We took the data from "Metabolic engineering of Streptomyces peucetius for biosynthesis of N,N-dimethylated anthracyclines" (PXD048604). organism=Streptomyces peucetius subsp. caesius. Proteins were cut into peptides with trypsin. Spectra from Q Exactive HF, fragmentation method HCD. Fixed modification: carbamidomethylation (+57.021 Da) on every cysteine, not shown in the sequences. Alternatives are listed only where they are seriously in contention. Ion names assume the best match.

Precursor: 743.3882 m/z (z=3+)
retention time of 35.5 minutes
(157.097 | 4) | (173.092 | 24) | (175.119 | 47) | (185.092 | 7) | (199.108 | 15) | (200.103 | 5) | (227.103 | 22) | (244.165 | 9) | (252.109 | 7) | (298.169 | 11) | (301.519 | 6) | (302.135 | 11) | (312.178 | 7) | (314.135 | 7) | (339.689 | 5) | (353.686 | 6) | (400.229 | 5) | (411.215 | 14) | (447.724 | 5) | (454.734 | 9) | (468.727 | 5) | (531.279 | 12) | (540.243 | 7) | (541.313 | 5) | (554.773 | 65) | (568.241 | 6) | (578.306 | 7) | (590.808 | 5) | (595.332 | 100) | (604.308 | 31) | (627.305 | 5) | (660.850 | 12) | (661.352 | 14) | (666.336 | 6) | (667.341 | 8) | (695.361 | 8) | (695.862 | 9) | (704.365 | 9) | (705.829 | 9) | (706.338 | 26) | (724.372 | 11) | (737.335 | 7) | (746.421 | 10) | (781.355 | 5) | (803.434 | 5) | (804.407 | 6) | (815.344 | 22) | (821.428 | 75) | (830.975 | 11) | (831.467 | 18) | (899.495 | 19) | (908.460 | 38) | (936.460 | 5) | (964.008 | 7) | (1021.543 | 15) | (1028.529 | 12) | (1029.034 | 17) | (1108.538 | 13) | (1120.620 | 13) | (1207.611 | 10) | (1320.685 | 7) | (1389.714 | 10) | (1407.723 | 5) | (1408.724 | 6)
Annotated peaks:
157.097 → internal-SP-CO
173.092 → b2
175.119 → y1
185.092 → internal-SP
199.108 → internal-PE-CO
227.103 → internal-PE
298.169 → y5²⁺
302.135 → b3
312.178 → y2
314.135 → internal-SPE
353.686 → y6-H2O²⁺
411.215 → y7²⁺
447.724 → b8²⁺
454.734 → y8²⁺
540.243 → a5
554.773 → b10²⁺
568.241 → b5
578.306 → y5-NH3
595.332 → y5
604.308 → b11²⁺
660.850 → b12²⁺
661.352 → b12²⁺+i
695.361 → b13-H2O²⁺
695.862 → b13-H2O²⁺+i
704.365 → b13²⁺
724.372 → y6
804.407 → y7-NH3
821.428 → y7
899.495 → y16²⁺
908.460 → y8
964.008 → y17²⁺
1021.543 → y9
1028.529 → y18²⁺
1029.034 → y18²⁺+i
1108.538 → b10
1120.620 → y10
1207.611 → b11
1320.685 → b12
1389.714 → b13-H2O
1407.723 → b13
1408.724 → b13+i
Putative peptide: TAEEHGLRVDVLSPEPSVHR
Estimated confidence: near certain
Next best: none
Formula: C95H154N30O32
Precursor mass error: +3.7 ppm
Intensity explained: 78%
Bonds covered: 13 of 19
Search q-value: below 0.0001
Protein's organism: Streptomyces peucetius
Measured neutral mass: 2227.143 Da
Stretches of unproven order: T1-A2, G6-R8, V9-D10, P16-V18